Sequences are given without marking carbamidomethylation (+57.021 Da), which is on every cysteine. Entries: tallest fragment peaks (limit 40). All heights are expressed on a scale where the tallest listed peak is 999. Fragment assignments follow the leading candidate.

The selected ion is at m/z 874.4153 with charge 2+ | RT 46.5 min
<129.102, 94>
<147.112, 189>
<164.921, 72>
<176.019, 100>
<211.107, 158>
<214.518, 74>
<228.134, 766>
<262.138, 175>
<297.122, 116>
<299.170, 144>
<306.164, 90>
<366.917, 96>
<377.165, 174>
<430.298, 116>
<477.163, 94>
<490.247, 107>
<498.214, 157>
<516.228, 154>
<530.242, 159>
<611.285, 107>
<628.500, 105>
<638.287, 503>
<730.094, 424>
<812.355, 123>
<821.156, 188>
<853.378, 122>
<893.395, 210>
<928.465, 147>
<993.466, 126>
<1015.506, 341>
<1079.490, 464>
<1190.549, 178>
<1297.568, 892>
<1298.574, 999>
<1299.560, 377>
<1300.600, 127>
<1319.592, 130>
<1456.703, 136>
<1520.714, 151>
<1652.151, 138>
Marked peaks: 147.112 -> y1 +K, 262.138 -> y2 +D, 377.165 -> y3 +D, 490.247 -> y4 +I, 893.395 -> y7 +QQM(ox), 1079.490 -> y9 +SV, 228.134 -> b2 +VQ, 299.170 -> b3 +A, 129.102 -> y1-H2O, 928.465 -> y8-CH4SO, 1015.506 -> y9-CH4SO, 1456.703 -> y13-CH4SO, 211.107 -> b2-NH3
Top hit: VQANQQSVQQM(ox)IDDK, 99%
Modifications: oxidation on M11; Formula: C70H118N22O28S; Monoisotopic mass: 1746.8207 Da; Bonds covered: 8 of 14; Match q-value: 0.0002; Observed mass: 1746.816 Da

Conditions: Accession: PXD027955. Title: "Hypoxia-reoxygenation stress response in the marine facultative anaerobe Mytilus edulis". Sample organism: Mytilus edulis. Sample details: material: digestive gland mitochondria; extract: phosphoprotein enrichment; treatment: normoxic control. The peptides result from digestion with trypsin. Acquisition instrument: Q Exactive.